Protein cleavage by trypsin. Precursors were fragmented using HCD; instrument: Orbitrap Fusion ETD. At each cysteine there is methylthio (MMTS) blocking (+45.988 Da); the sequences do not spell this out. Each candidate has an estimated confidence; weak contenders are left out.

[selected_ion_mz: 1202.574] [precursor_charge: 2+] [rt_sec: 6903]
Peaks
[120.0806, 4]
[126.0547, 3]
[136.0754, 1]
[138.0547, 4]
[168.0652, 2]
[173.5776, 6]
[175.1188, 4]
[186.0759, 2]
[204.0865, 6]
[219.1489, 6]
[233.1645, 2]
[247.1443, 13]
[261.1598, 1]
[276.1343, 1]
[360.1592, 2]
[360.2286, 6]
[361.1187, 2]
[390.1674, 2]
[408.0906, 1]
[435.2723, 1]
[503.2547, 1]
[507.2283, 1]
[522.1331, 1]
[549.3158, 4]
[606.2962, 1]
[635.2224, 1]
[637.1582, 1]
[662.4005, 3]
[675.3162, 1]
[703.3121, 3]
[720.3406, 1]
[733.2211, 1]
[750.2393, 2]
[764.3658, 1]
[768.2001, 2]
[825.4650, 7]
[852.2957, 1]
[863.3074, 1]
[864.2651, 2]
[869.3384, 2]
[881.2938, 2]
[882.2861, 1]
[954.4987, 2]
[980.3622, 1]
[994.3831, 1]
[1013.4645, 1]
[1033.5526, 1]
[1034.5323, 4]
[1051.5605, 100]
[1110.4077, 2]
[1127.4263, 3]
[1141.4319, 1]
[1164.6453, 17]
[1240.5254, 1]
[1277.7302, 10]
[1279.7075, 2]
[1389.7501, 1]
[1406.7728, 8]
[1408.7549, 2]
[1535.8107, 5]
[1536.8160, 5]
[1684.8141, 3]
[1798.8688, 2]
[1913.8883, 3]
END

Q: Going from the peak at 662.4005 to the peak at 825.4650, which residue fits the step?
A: The two peaks differ by 163.0645; this matches tyrosine (Y), residue mass 163.0633.

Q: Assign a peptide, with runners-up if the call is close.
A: VFIMDNCEELIPEYLNFIR
Reliability: 99%

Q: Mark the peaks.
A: Imm-F = 120.0806; Imm-Y = 136.0754; y1 = 175.1188; a2 = 219.1489; int FI-CO = 233.1645; b2 = 247.1443; int FI = 261.1598; int IMD = 360.1592; b3 = 360.2286; int MDN = 361.1187; int PEY = 390.1674; int CEE = 408.0906; y3 = 435.2723; int IPEY = 503.2547; int FIMD = 507.2283; int NCEE = 522.1331; y4 = 549.3158; b5 = 606.2962; y5 = 662.4005; b6-NH3 = 703.3121; b6 = 720.3406; int PEYLNF = 764.3658; y6 = 825.4650; b7 = 869.3384; y7 = 954.4987; b8-H2O = 980.3622; y8-H2O = 1033.5526; y8-NH3 = 1034.5323; y8 = 1051.5605; b9-NH3 = 1110.4077; b9 = 1127.4263; y9 = 1164.6453; y10 = 1277.7302; y11-NH3 = 1389.7501; y11 = 1406.7728; y12 = 1535.8107; y12 13C = 1536.8160; y13 = 1684.8141; y14 = 1798.8688; y15 = 1913.8883

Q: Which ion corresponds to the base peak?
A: Peak m/z 1051.5605 -> y8: the last 8 residues (PEYLNFIR), charge 1+.

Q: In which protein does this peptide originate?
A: Heat shock protein HSP 90-alpha (Hsp90aa1, P07901), residues 369 to 387.

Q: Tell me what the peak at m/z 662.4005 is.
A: m/z 662.4005 is assigned as y5, that is, the last 5 residues (LNFIR), charge 1+.